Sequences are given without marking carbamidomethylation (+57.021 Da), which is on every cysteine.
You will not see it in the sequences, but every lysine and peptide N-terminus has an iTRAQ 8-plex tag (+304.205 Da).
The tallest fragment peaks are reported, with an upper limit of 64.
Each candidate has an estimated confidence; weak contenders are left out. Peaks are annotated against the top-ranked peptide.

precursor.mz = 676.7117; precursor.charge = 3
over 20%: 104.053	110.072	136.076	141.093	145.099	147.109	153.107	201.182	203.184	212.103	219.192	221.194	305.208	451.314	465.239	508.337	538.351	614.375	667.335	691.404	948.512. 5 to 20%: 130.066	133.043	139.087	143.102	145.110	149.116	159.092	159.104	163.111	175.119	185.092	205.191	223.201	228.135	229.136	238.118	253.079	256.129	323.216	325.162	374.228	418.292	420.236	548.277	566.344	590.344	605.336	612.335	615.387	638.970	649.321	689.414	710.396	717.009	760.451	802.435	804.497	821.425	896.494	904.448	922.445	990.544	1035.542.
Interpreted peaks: {"y1": 451.314, "y2": 538.351, "y6": 896.494, "b1": 420.236, "b3": 590.344, "b4": 689.414, "b5": 760.451, "b7": 948.512, "imm(M)": 104.053}
Top candidate: DIGVAMGIAGSDVSK - 0.99
Modified residues: only the fixed ones
Calculated monoisotopic mass: 2027.1182 Da
Matched intensity: 19%
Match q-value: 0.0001
Specificity: one end was not made by the enzyme

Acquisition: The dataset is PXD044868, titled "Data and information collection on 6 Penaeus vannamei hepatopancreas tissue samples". Sample from Penaeus vannamei. Sample conditions: material: hepatopancreas; treatment: white spot syndrome virus infection; time: 12 h post infection. Protein cleavage by trypsin. The instrument used was Q Exactive HF.